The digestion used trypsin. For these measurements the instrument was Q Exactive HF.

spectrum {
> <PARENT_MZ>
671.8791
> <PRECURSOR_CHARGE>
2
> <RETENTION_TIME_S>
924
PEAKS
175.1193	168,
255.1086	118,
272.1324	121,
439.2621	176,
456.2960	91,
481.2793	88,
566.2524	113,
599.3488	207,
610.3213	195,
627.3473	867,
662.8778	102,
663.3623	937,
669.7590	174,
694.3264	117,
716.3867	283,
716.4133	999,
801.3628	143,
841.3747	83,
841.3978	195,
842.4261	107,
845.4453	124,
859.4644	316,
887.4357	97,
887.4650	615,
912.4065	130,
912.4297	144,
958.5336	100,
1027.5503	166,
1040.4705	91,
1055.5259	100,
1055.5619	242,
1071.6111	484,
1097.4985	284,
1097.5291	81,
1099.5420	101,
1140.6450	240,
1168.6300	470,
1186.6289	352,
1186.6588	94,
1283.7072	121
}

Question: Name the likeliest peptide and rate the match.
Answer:
1. RDLLEPYPALR, probability 0.99

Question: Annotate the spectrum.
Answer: y1 (175.1193) | y4 (456.2960) | y6 (716.4133) | y7 (845.4453) | y8 (958.5336) | y9 (1071.6111) | y10 (1186.6588) | b2 (272.1324) | b5 (627.3473) | b7 (887.4650) | b9 (1055.5619) | b10 (1168.6300) | y4-NH3 (439.2621) | b2-NH3 (255.1086) | b4-NH3 (481.2793) | b5-NH3 (610.3213) | a5 (599.3488) | a7 (859.4644) | a10 (1140.6450) | precursor-H2O++ (662.8778) | precursor-NH3++ (663.3623)

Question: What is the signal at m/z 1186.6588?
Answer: The peak at m/z 1186.6588 is the ion y10, which here means the last 10 residues (DLLEPYPALR), charge 1+.

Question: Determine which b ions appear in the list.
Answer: b2, b5, b7, b9 and b10.

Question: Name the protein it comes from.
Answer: Glutathione S-transferase S1 (GstS1, P41043), residues 215 to 225.